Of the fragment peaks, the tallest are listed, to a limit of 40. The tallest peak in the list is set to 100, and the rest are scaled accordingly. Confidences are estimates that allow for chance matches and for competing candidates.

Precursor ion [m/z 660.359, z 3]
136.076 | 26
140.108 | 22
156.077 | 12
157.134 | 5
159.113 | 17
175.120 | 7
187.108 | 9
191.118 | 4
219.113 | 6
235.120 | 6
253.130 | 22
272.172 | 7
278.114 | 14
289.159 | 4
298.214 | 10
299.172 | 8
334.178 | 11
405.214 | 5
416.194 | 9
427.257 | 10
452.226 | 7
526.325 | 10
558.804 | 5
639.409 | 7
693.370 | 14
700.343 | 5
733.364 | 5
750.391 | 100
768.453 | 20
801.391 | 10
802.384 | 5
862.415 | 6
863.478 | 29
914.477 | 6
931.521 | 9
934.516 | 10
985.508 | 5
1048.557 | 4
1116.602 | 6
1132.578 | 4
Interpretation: LK[Propionyl]EVLEYNAIGGK[Propionyl]YNR - probable
Modified residues: propionylation on K2 and propionylation on K13 | Molecular formula: C90H143N23O27 | Explained intensity: 65% | Cleavages seen: 13 of 15 | Protein match: Farnesyl pyrophosphate synthase (FDPS, P14324) | Location: 111-126 | Protein's organism: Homo sapiens | Observed mass: 1978.055 Da | Order not shown by the fragments: L1-K2, G12-K13
Peak assignments:
136.076 | 26 immonium Y
140.108 | 22 none
156.077 | 12 none
157.134 | 5 none
159.113 | 17 none
175.120 | 7 y1
187.108 | 9 none
191.118 | 4 none
219.113 | 6 none
235.120 | 6 none
253.130 | 22 none
272.172 | 7 none
278.114 | 14 int(YN)
289.159 | 4 y2
298.214 | 10 b2
299.172 | 8 int(NAI)
334.178 | 11 none
405.214 | 5 int(GK[Propionyl]Y)
416.194 | 9 none
427.257 | 10 b3
452.226 | 7 y3
526.325 | 10 b4
558.804 | 5 b9^2+
639.409 | 7 b5
693.370 | 14 y5
700.343 | 5 none
733.364 | 5 y6-NH3
750.391 | 100 y6
768.453 | 20 b6
801.391 | 10 none
802.384 | 5 none
862.415 | 6 none
863.478 | 29 y7
914.477 | 6 none
931.521 | 9 b7
934.516 | 10 y8
985.508 | 5 none
1048.557 | 4 y9
1116.602 | 6 b9
1132.578 | 4 none

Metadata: Sample origin: Homo sapiens. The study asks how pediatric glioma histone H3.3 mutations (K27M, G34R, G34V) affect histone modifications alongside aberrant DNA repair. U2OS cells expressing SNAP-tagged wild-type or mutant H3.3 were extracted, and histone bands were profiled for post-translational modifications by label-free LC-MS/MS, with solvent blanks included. Sample conditions: strain: U2OS; material: cells (histone gel bands from total extract). The protease used was trypsin. Fragmentation was carried out by HCD, with Q Exactive HF as the instrument.